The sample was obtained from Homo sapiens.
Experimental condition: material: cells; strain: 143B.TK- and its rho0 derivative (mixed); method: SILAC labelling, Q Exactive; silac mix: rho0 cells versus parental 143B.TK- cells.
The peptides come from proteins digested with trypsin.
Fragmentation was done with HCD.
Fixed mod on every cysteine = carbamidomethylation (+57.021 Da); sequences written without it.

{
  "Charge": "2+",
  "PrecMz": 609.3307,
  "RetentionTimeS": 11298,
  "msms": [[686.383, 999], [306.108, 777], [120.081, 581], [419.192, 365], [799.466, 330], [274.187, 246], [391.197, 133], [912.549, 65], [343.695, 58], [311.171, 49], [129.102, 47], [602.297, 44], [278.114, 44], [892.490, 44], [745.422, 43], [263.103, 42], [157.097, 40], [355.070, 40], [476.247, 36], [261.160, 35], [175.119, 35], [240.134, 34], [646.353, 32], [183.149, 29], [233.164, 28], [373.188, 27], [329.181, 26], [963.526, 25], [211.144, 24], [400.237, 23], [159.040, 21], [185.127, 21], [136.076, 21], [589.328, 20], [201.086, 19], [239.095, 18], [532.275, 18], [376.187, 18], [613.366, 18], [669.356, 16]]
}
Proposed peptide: [Carbamyl]-DFILPISDVR - 0.99
Mods: carbamylation on the N-terminus; Formula: C55H88N14O17; Calculated mass: 1216.6452 Da; Precursor error: +1.4 ppm; Matched intensity: 86%; Source protein: Monofunctional C1-tetrahydrofolate synthase, mitochondrial (MTHFD1L, Q6UB35); Protein's organism: Homo sapiens; Neutral mass: 1216.647 Da
Fragment annotation: 686.383 [y6] | 306.108 [b2] | 120.081 [imm F] | 419.192 [b3] | 799.466 [y7] | 274.187 [y2] | 391.197 [a3] | 912.549 [y8] | 343.695 [y6++] | 278.114 [a2] | 476.247 [y4] | 261.160 [int FI] | 175.119 [y1] | 183.149 [int LP-CO] | 233.164 [int FI-CO] | 211.144 [int LP] | 400.237 [y7++] | 159.040 [b1] | 589.328 [y5] | 532.275 [b4] | 669.356 [y6-NH3]